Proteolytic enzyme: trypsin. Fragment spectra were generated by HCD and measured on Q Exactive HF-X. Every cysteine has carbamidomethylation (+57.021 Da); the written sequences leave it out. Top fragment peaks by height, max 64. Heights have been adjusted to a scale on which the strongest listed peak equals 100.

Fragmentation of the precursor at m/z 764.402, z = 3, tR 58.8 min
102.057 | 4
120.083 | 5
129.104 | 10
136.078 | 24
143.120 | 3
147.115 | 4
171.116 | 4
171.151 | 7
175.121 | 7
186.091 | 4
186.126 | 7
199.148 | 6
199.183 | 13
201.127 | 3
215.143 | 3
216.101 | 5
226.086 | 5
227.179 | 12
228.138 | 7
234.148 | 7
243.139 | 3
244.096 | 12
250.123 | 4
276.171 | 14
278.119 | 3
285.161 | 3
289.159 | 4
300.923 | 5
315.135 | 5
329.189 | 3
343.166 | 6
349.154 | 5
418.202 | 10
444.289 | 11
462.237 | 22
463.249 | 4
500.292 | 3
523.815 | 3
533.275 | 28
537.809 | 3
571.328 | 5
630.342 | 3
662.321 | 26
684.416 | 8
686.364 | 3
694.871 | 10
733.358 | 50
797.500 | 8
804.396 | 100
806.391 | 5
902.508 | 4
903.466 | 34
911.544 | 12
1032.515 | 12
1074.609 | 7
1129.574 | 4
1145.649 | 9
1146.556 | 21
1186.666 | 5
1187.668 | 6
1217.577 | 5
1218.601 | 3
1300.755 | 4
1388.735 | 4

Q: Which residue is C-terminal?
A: Arginine, R.

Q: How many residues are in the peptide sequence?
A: Number of residues: 23.

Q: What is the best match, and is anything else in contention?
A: GKGIGSALLNYANEVAAEAGETR
Posterior probability: 0.99

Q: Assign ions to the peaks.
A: imm. E 102.057 | imm. Y 136.078 | int GI-CO 143.120 | int GI 171.116 | y1 175.121 | int AN 186.091 | b2 186.126 | int LL-CO 199.183 | int GSA 216.101 | int NE-H2O 226.086 | int LL 227.179 | int LN 228.138 | int NE 244.096 | int NY-CO 250.123 | y2 276.171 | int NY 278.119 | int ANE 315.135 | int IGSA 329.189 | int NEV 343.166 | int NYA 349.154 | y4 462.237 | b6 500.292 | y5 533.275 | b11++ 537.809 | b7 571.328 | y6 662.321 | b8 684.416 | b14-NH3++ 686.364 | b14++ 694.871 | y7 733.358 | b9 797.500 | y8 804.396 | y9 903.466 | b10 911.544 | y10 1032.515 | b11 1074.609 | b12 1145.649 | y11 1146.556 | b14 1388.735

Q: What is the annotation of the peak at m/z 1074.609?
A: The ion at m/z 1074.609 is b11, corresponding to the first 11 residues (GKGIGSALLNY), charge 1+.

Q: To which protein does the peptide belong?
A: Acetyltransferase (BTBSAS_190029, A0A1D2K5U5, Brochothrix thermosphacta), residues 125 to 147.

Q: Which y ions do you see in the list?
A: y1, y2, y4, y5, y6, y7, y8, y9, y10 and y11.

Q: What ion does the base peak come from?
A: Ion: y8. m/z: 804.396. Corresponds to the last 8 residues (AAEAGETR), charge 1+.